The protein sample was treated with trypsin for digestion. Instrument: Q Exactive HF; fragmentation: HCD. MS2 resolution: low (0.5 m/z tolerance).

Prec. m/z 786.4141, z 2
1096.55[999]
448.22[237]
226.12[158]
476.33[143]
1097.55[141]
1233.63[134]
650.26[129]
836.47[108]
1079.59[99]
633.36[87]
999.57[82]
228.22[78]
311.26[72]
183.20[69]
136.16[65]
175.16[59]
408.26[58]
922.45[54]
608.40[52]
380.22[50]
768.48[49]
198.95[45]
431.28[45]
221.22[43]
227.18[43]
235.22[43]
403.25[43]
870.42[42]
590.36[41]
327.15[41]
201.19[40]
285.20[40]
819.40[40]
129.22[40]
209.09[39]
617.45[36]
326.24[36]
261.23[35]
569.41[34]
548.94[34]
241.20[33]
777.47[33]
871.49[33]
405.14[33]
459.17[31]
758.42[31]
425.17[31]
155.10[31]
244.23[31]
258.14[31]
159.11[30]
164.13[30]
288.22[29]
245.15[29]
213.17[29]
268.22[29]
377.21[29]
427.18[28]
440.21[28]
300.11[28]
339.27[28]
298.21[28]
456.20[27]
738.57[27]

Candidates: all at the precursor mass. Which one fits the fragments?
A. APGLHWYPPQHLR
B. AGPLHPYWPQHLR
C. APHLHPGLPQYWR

Option B, AGPLHPYWPQHLR.

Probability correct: 99%
Fragment assignments: 136.16: imm. Y; 159.11: imm. W; 175.16: y1; 226.12: b3; 288.22: y2; 311.26: a4; 339.27: b4; 408.26: y3-17; 425.17: y3; 448.22: a5; 476.33: b5; 548.94: y8^2+; 617.45: y9^2+; 633.36: y5-17; 650.26: y5; 777.47: precursor-18^2+; 819.40: y6-17; 836.47: y6; 922.45: b8; 999.57: y7; 1079.59: y8-17; 1096.55: y8; 1097.55: y8 M+1; 1233.63: y9